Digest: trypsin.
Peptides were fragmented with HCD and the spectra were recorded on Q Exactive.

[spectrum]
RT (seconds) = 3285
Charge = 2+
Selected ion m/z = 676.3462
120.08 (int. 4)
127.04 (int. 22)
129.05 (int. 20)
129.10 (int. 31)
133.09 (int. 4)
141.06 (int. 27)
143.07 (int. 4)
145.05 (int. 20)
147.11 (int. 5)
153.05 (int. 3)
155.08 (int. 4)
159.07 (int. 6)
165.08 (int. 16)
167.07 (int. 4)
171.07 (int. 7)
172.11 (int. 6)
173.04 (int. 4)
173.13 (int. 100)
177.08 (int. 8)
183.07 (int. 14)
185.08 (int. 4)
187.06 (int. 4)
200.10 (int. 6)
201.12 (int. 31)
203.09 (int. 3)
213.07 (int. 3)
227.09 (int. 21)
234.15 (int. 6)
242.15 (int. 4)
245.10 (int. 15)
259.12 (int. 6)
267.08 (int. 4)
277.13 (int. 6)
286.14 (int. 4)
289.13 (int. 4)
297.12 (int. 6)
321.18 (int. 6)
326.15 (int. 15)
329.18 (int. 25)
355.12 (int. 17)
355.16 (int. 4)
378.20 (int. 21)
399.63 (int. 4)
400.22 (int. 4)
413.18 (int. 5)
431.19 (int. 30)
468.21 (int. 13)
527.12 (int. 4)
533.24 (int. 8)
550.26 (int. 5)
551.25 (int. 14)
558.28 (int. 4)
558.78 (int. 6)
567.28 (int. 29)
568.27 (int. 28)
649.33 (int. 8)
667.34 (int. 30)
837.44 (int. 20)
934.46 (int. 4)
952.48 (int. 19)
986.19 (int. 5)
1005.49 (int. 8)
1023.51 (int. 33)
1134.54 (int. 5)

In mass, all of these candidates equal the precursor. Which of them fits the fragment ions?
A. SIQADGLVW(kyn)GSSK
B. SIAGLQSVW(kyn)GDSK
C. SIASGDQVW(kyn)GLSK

SIQADGLVW(kyn)GSSK, choice A. Per candidate, the matched b and y ions number 12 for A, 5 for B and 3 for C.

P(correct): 90%
Peak identities:
* 147.11 = y1
* 234.15 = y2
* 321.18 = y3
* 378.20 = y4
* 568.27 = y5
* 667.34 = y6
* 837.44 = y8
* 952.48 = y9
* 1023.51 = y10
* 201.12 = b2
* 329.18 = b3
* 400.22 = b4
* 129.10 = y1-H2O
* 550.26 = y5-H2O
* 551.25 = y5-NH3
* 649.33 = y6-H2O
* 934.46 = y9-H2O
* 1005.49 = y10-H2O
* 1134.54 = y11-NH3
* 567.28 = y11-H2O(2+)
* 173.13 = a2
* 172.11 = int QA-CO
* 200.10 = int QA
* 242.15 = int IQ
* 286.14 = int DGL